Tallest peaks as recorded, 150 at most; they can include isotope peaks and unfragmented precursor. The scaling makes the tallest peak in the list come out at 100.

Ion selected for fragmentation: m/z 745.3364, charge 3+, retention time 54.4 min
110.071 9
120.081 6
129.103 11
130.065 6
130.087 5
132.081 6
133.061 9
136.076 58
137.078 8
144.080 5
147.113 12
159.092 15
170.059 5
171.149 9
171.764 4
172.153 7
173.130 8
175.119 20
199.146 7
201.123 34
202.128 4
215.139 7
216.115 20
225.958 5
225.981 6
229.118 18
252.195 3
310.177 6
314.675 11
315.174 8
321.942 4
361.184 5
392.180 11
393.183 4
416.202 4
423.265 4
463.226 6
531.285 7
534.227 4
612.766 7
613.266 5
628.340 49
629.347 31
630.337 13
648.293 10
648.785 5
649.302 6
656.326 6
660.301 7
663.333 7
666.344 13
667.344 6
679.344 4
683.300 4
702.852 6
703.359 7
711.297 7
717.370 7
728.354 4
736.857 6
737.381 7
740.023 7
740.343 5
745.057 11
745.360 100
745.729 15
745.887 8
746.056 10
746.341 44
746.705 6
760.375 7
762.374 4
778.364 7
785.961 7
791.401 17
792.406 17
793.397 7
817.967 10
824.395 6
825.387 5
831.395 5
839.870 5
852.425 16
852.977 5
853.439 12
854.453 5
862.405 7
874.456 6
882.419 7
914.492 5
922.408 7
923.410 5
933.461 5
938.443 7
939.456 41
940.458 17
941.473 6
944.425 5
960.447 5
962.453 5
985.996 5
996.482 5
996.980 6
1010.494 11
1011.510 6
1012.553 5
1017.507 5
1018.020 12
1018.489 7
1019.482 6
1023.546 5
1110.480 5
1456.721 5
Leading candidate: (+57.02)-WSGHWLGDNNASWDQLYK
Match probability: 35%
Competing matches: WSGH(+57.02)WLGDNNASWDQLYK, 35%; anything else, 30%
Too few site-determining ions to place the modification firmly.
Marked peaks (first sequence): 110.071 = H immonium; 129.103 = y1-H2O; 130.087 = y1-NH3; 136.076 = Y immonium; 137.078 = Y immonium M+1; 147.113 = y1; 159.092 = W immonium; 216.115 = a1; 310.177 = y2; 423.265 = y3; 612.766 = b10++; 613.266 = b10++ M+1; 648.293 = b11++; 666.344 = y5; 667.344 = y5 M+1; 711.297 = b5; 762.374 = y13++; 824.395 = b6; 852.425 = y6; 939.456 = y7; 940.458 = y7 M+1; 1010.494 = y8; 1110.480 = b9

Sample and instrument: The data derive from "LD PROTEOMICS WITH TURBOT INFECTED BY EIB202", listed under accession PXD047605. Sample source (organism): Scophthalmus maximus. Sample conditions: material: liver lipid droplets; time: 48 hours post-injection; treatment: PBS injection (control). Peptides were generated by digestion with trypsin. The spectra come from Q Exactive HF, and fragmentation was by HCD.